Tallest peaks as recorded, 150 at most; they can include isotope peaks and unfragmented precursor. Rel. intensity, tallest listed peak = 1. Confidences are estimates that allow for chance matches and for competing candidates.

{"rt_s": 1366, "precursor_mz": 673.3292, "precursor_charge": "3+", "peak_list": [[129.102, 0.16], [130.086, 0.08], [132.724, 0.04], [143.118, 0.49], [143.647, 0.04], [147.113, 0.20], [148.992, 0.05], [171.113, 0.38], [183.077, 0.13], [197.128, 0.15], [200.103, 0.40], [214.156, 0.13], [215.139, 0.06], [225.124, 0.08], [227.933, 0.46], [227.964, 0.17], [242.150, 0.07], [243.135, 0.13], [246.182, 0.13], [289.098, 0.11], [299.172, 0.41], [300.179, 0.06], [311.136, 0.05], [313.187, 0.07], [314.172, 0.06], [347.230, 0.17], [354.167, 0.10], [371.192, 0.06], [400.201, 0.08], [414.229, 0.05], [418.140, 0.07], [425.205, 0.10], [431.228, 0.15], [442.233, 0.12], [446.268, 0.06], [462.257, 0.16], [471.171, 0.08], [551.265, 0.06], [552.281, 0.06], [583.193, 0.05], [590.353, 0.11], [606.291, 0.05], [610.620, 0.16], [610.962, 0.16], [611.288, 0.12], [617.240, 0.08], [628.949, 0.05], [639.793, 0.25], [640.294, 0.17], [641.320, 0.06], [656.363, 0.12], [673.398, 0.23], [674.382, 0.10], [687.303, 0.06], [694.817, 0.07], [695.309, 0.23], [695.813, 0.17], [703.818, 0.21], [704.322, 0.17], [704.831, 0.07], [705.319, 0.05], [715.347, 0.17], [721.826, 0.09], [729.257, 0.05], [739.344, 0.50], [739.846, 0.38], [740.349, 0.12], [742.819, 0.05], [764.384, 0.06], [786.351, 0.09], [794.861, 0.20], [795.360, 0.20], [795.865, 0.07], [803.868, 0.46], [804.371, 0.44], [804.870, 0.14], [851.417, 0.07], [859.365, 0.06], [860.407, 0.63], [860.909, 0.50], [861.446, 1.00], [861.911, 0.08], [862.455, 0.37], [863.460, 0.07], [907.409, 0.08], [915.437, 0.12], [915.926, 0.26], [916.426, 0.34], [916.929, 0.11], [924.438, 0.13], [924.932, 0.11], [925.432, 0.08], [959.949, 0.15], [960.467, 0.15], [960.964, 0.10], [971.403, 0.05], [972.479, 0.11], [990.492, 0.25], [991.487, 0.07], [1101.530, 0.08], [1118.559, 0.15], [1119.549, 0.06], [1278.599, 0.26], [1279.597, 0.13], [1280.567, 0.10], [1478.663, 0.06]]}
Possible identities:
  VAQLEAQC(cam)QEPC(pam)KDTVK (prob. 75%)
Peaks accounted for: y7 = 861.446 | y14^2+ = 860.407 | y12^2+ = 739.344 | y14^2+ isotope = 860.909 | a2 = 143.118 | y13^2+ = 803.868 | y13^2+ isotope = 804.371 | b3 = 299.172 | int AQ = 200.103 | y12^2+ isotope = 739.846 | b2 = 171.113 | y7 isotope = 862.455 | y15-NH3^2+ isotope = 916.426 | y10 = 1278.599 | y15-NH3^2+ = 915.926 | y8 = 990.492 | y10^2+ = 639.793 | y11-NH3^2+ = 695.309 | y11^2+ = 703.818 | y1 = 147.113 | y13-H2O^2+ = 794.861 | y13-H2O^2+ isotope = 795.360 | y10^2+ isotope = 640.294 | y3 = 347.230 | y11^2+ isotope = 704.322 | y11-NH3^2+ isotope = 695.813 | int PC(pam)KDTV = 715.347 | y4 = 462.257 | y1-H2O = 129.102 | y16^2+ = 959.949 | y9 = 1118.559 | y7^2+ = 431.228 | y13^2+ 2nd isotope = 804.870 | y10 isotope = 1279.597 | y15^2+ = 924.438 | int QL-CO = 214.156 | int LE = 243.135 | y2 = 246.182 | y12^2+ 2nd isotope = 740.349 | y15-H2O^2+ = 915.437 | int AQLE = 442.233 | y15^2+ isotope = 924.932 | y8-H2O = 972.479 | y5 = 590.353 | int QC(cam) = 289.098 | y15-NH3^2+ 2nd isotope = 916.929 | y1-NH3 = 130.086 | int PC(pam)K = 400.201 | y9-NH3 = 1101.530 | int LE-H2O = 225.124 | y15^2+ 2nd isotope = 925.432 | y8 isotope = 991.487 | y13-H2O^2+ 2nd isotope = 795.865 | int AQL = 313.187 | y7 2nd isotope = 863.460 | int QL = 242.150 | y11-H2O^2+ = 694.817 | int C(cam)QE = 418.140 | y9-NH3^2+ = 551.265 | int LE-CO = 215.139 | int LEA = 314.172 | int QLE = 371.192

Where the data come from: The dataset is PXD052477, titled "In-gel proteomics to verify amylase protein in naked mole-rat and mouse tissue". Species listed for the study: Mus musculus and Heterocephalus glaber. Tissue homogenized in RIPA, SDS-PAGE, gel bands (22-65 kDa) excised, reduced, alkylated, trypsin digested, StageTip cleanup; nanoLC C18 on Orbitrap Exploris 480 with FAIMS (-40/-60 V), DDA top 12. Sample details: extract: in-gel tryptic digest. Protease: trypsin. Instrument: Orbitrap Exploris 480; fragmentation: HCD.